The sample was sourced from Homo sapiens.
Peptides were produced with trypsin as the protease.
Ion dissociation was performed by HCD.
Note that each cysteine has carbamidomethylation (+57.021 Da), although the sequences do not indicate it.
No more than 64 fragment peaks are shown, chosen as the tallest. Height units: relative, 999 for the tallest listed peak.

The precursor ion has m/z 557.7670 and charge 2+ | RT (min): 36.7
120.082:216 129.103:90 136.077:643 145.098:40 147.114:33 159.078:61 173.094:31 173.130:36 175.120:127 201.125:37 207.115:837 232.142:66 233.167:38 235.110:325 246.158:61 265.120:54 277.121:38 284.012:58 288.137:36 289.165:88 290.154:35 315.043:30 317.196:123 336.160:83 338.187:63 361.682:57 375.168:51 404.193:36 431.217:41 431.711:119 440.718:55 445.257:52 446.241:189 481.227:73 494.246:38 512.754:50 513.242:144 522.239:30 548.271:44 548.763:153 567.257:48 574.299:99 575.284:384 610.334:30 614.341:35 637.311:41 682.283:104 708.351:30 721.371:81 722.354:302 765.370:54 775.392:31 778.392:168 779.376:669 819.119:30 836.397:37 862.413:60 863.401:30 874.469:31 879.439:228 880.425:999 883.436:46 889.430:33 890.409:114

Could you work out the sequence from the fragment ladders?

Charge 2+ and m/z 557.7670 put the neutral mass of the precursor at 1113.519 Da.

Take water plus a proton (19.018) as the start and read the y series from the C-terminus:
y1 175.120: +156.102 = R
y2 246.158: +71.038 = A
y3 317.196: +71.038 = A
y4 446.241: +129.045 = a mass that would fit E
y5 575.284: +129.043 = E
y6 722.354: +147.070 = F
y7 779.376: +57.022 = G
y8 880.425: +101.049 = T
MH+ minus the last y ion: 234.10 = possibly A + Y, or F + S, or H + P (order not shown)

b series, read from the N-terminus, beginning at a proton (1.007):
b2 235.110: +234.103 = possibly A + Y, or F + S, or H + P (order not shown)
b3 336.160: +101.050 = T

The steps fix [234.103 Da]TGFE[129.045 Da]AAR, where a mass stands for residues that they leave open.

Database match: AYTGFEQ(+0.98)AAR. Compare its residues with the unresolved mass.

- AY: calculated 234.100, observed 234.103
- Q(+0.98): calculated 129.043, observed 129.045
Its calculated mass is 1113.509 Da, and the precursor gives 1113.519.

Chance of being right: 99%
What each peak is: 120.082 imm(F) | 136.077 imm(Y) | 159.078 int(TG) | 175.120 y1 | 207.115 a2 | 235.110 b2 | 246.158 y2 | 265.120 int(YT) | 277.121 int(FE) | 317.196 y3 | 336.160 b3 | 361.682 y6++ | 375.168 b4-H2O | 431.711 y8-H2O++ | 440.718 y8++ | 446.241 y4 | 513.242 y9-H2O++ | 548.763 precursor-H2O++ | 575.284 y5 | 722.354 y6 | 779.376 y7 | 862.413 y8-H2O | 863.401 y8-NH3 | 880.425 y8